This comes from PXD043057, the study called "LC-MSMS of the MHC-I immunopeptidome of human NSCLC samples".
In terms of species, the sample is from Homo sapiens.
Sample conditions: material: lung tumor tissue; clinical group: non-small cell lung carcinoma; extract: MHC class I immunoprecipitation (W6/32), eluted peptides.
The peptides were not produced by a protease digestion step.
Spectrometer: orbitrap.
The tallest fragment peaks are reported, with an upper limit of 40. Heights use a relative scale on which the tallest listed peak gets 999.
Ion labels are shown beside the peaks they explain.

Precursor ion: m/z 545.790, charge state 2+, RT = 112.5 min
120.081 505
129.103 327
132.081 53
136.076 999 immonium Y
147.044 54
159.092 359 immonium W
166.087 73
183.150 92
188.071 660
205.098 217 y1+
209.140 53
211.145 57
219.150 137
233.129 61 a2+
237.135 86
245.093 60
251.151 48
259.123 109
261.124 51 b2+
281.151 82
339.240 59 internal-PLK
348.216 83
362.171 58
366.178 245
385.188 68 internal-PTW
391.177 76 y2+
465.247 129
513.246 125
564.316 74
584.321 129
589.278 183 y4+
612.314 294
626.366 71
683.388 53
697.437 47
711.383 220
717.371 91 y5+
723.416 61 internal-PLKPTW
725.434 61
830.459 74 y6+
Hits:
1. YPLKPTWW: confident
Cleavages seen: 5 of 7
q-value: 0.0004
Protein: Sodium/potassium-transporting ATPase subunit alpha-1 (ATP1A1, P05023)
Position in protein: 981-988
Protein's organism: Homo sapiens